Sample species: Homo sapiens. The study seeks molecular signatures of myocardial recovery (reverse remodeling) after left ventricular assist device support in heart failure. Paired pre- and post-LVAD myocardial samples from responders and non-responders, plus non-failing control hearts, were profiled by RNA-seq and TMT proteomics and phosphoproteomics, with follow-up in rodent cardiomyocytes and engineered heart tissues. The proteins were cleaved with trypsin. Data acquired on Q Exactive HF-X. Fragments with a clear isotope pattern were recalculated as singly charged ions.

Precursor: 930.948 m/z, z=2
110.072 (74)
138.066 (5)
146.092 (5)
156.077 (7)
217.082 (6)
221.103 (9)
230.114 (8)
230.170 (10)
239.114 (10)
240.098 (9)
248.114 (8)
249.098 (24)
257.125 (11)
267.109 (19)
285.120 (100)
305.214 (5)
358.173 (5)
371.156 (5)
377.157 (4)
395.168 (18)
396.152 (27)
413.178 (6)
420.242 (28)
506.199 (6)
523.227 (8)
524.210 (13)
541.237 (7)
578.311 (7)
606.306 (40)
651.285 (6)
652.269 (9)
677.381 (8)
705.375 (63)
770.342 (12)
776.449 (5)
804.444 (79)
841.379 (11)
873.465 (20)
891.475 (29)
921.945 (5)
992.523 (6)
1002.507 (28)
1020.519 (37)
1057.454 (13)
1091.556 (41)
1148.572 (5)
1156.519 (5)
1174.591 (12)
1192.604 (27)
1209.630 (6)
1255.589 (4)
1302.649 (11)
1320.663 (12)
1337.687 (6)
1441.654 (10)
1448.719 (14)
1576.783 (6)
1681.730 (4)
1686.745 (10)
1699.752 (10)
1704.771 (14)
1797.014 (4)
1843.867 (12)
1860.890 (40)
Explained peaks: H immonium (110.072), internal SE (217.082), internal TQ (230.114), internal QQ (257.125), y2-H2O (267.109), y2 (285.120), intact tag (305.214), internal TQQ (358.173), y3-H2O (395.168), y3-NH3 (396.152), y3 (413.178), b1 (420.242), y4-H2O (523.227), y4-NH3 (524.210), y4 (541.237), a3 (578.311), b3 (606.306), y5-H2O (651.285), y5-NH3 (652.269), a4 (677.381), b4 (705.375), y6 (770.342), a5 (776.449), b5 (804.444), y7 (841.379), b6-H2O (873.465), b6 (891.475), precursor-H2O 2+ (921.945), a7 (992.523), b7-H2O (1002.507), b7 (1020.519), y9 (1057.454), b8 (1091.556), y10 (1156.519), b9-H2O (1174.591), b9 (1192.604), y11 (1255.589), b10-H2O (1302.649), b10 (1320.663), y13 (1441.654), b11 (1448.719), b12 (1576.783), precursor (1860.890)
Matches: {"(tmtpro)-DGEVVSEATQQQHE": 0.99}
PTMs: a TMTpro tag on the N-terminus; Molecular formula: C70[13C]7H122N20[15N]2O31; Calculated mass: 1859.8822 Da; Explained intensity: 84%; Bonds covered: 11 of 13; Taxon: Homo sapiens; Observed mass: 1859.881 Da